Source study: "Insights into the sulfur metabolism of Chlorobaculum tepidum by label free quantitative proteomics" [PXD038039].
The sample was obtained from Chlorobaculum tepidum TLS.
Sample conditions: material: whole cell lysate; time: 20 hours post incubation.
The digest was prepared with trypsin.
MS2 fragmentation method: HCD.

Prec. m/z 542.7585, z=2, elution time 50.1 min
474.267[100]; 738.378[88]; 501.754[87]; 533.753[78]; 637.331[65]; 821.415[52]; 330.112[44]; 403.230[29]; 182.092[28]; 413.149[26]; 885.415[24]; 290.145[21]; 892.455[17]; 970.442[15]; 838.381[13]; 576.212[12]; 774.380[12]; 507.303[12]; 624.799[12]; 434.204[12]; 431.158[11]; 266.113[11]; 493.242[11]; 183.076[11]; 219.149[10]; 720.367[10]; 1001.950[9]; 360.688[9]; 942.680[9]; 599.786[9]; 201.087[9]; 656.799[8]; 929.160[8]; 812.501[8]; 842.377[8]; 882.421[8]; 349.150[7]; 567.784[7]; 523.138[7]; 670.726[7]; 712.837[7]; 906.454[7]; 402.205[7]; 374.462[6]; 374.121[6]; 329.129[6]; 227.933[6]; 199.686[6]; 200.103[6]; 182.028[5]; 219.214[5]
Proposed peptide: QAM(ox)TYAIDR
Probability: 99%
Lower-ranked matches: n/a
Modified residues: oxidation on M3; Share of listed intensity explained: 62%; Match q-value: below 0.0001; From protein: Peptide ABC transporter, periplasmic peptide-binding protein, putative (CT1420, Q8KCJ8); Location: 343-351; Organism: Chlorobaculum tepidum; Neutral mass: 1083.502 Da; Residues the ladder does not order: Q1-A2, D8-R9
Peak assignments:
474.267[100] = y4; 738.378[88] = y6; 501.754[87] = ?; 533.753[78] = precursor-H2O^2+; 637.331[65] = y5; 821.415[52] = y7-CH4SO; 330.112[44] = b3-NH3; 403.230[29] = y3; 182.092[28] = b2-H2O; 413.149[26] = ?; 885.415[24] = y7; 290.145[21] = y2; 892.455[17] = y8-CH4SO; 970.442[15] = ?; 838.381[13] = ?; 576.212[12] = ?; 774.380[12] = ?; 507.303[12] = ?; 624.799[12] = ?; 434.204[12] = y7-H2O^2+; 431.158[11] = b4-NH3; 266.113[11] = ?; 493.242[11] = ?; 183.076[11] = b2-NH3; 219.149[10] = ?; 720.367[10] = y6-H2O; 1001.950[9] = ?; 360.688[9] = y6-H2O^2+; 942.680[9] = ?; 599.786[9] = ?; 201.087[9] = ?; 656.799[8] = ?; 929.160[8] = ?; 812.501[8] = ?; 842.377[8] = ?; 882.421[8] = ?; 349.150[7] = ?; 567.784[7] = ?; 523.138[7] = ?; 670.726[7] = ?; 712.837[7] = ?; 906.454[7] = ?; 402.205[7] = ?; 374.462[6] = ?; 374.121[6] = ?; 329.129[6] = b3-H2O; 227.933[6] = ?; 199.686[6] = ?; 200.103[6] = b2; 182.028[5] = ?; 219.214[5] = ?